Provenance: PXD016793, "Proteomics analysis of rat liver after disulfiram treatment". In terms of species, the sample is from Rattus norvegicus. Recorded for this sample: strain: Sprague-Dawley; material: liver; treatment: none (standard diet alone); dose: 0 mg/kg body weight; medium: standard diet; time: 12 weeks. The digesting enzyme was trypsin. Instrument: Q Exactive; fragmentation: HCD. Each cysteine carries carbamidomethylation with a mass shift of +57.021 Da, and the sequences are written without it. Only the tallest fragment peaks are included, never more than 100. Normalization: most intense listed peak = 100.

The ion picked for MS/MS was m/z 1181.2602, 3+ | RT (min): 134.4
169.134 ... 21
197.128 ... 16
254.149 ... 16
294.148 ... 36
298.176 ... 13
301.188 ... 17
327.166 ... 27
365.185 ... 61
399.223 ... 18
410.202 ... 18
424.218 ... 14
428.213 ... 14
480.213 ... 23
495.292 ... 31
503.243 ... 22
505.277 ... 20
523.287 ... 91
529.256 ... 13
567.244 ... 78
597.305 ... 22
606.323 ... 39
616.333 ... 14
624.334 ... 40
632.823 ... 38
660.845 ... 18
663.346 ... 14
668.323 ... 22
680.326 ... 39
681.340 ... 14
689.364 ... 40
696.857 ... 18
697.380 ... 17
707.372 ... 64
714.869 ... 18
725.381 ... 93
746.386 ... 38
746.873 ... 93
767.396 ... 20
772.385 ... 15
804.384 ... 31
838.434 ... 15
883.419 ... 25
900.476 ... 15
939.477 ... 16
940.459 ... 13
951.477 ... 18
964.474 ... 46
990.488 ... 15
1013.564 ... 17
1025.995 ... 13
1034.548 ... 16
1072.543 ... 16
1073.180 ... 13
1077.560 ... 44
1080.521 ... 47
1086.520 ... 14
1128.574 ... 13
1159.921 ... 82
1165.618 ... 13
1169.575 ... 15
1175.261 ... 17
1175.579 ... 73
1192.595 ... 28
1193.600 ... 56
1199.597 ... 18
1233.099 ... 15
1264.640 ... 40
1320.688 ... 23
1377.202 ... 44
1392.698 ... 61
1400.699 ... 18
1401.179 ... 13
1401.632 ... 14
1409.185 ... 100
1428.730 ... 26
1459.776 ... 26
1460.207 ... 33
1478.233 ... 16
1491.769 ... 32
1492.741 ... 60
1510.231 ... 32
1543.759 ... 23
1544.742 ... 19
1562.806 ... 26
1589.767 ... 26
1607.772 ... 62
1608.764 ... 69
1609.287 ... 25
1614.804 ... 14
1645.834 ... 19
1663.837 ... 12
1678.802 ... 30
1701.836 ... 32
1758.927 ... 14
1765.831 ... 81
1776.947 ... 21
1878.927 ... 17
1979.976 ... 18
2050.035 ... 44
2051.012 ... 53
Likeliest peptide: VDFETFLPMLQAVAKHRDQGTYEDYLEGLR (low, 60%)
Annotation:
1979.976 → y16
990.488 → y16^2
2051.012 → y17 +A
1080.521 → b9
1193.600 → b10 +L
1392.698 → b12 +QA
1491.769 → b13 +V
1562.806 → b14 +A
424.218 → y7-H2O^2
1175.261 → parent-H2O^3
1175.579 → parent-NH3^3